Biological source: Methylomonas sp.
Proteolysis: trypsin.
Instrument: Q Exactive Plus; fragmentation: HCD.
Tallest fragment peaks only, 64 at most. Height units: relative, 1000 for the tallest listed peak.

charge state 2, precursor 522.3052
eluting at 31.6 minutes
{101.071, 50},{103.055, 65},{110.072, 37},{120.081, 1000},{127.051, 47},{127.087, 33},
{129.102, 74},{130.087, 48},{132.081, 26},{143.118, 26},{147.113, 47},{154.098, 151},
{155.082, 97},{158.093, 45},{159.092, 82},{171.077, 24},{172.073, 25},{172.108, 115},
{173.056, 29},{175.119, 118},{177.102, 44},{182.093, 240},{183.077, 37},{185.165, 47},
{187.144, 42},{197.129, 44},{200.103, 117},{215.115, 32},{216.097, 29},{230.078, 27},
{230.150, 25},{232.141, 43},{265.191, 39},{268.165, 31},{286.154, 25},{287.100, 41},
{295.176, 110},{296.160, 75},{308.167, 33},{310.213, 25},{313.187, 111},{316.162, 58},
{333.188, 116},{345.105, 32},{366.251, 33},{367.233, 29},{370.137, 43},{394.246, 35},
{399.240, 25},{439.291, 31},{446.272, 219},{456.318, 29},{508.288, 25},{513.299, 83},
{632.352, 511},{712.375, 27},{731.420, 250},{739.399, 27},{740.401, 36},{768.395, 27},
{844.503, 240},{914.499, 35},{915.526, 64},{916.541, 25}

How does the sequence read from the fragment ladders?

A precursor at m/z 522.3052 with charge 2+ means a neutral mass of 1042.596 Da.

y-ion ladder, read starting at the C-terminus, from H2O plus a proton (19.018):
y1 175.119: +156.101 = R
y2 232.141: +57.022 = G
y3 333.188: +101.047 = T
y4 446.272: +113.084 = L/I
y5 632.352: +186.080 = W
y6 731.420: +99.068 = V
y7 844.503: +113.083 = L/I
Delta mass, final y ion to intact peptide (MH+): 199.10 = perhaps A + Q (order unknown)

b ions in order from the N-terminus, measured from a proton (1.007):
b2 200.103: +199.096 = perhaps A + Q (order unknown)
b3 313.187: +113.084 = L/I

These singly charged ions give only part of the sequence: <199.096>LVWLTGR. L stands for leucine or isoleucine, which have the same mass.

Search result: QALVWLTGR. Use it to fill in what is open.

199.096 = QA (calculated 199.096)
Calculated mass 1042.592 Da; observed 1042.596 Da.

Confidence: 0.99
Assignments: y(1) (175.119); y(2) (232.141); y(3) (333.188); y(4) (446.272); y(5) (632.352); y(6) (731.420); y(7) (844.503); b(2) (200.103); b(3) (313.187); y(1)-NH3 (158.093); y(2)-NH3 (215.115); y(3)-NH3 (316.162); y(5)-NH3²⁺ (308.167); b(2)-H2O (182.093); b(2)-NH3 (183.077); b(3)-H2O (295.176); b(3)-NH3 (296.160); b(4)-H2O (394.246); a(1) (101.071); a(2) (172.108); p-H2O²⁺ (513.299); VW internal (286.154); LVW internal (399.240); imm. W (159.092)